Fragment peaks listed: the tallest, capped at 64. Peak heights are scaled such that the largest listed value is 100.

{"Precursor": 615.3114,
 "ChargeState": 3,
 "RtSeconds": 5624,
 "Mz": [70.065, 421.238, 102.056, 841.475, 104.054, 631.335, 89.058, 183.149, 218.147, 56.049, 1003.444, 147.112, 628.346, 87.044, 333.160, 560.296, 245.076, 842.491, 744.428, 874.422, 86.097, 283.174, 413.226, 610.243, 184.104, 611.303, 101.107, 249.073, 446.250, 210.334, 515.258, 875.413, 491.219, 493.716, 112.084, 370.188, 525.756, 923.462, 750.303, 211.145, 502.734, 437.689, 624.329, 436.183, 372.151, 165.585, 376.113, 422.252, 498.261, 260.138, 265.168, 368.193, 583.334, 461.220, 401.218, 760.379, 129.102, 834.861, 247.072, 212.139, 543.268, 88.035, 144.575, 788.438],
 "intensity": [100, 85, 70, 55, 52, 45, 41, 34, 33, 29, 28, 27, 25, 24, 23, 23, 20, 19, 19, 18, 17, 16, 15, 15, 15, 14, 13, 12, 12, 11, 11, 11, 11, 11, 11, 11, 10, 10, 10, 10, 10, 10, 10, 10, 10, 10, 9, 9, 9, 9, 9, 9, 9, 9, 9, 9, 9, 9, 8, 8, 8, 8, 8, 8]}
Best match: NPGVFLMDEPLANLDAK
Probability correct: 99%
Modifications: none | Formula: C82H130N20O26S | Precursor mass error: -3.4 ppm | Intensity explained: 64% | Backbone bonds with an ion: 12 of 16 | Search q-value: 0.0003 | Source protein: ABC-type D-xylose/L-arabinose transporter (malK, I3R823) | Protein positions: 151-167 | Neutral mass: 1842.912 Da | Order taken from the database: N1-V4, L14-D15
Ion assignments: y1 = 147.11 | y2 = 218.15 | y4 = 446.25 | y5 = 560.30 | y6 = 631.34 | y7 = 744.43 | y8 = 841.48 | y8++ = 421.24 | y10++ = 543.27 | b4 = 368.19 | b5 = 515.26 | b6 = 628.35 | b8 = 874.42 | b9 = 1003.44 | y1-H2O = 129.10 | b6-NH3 = 611.30 | a2 = 184.10 | internal-PL-CO = 183.15 | internal-PL = 211.15 | internal-DE = 245.08 | internal-MD = 247.07 | internal-MDE = 376.11 | internal-PGVF = 401.22 | internal-PLANLD = 624.33 | imm P = 70.07 | imm L/I = 86.10 | imm K = 101.11 | imm E = 102.06 | imm M = 104.05

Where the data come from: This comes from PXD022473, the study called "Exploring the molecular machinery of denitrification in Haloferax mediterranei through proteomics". Derived from Haloferax mediterranei ATCC 33500. The sample: strain: R-4 (ATCC 33500); material: membrane fraction (detergent micelles); genotype: wild type; treatment: anaerobic with 50 mM nitrate (denitrifying); time: 6 days anaerobic incubation; medium: 20% salt water with 0.5% yeast extract; extract: Triton X-100 solubilised membrane proteins; method: reversed-phase peptide LC, positive ESI QTOF, Auto MS/MS. The protease here was trypsin. Tandem mass spectra were obtained by CID.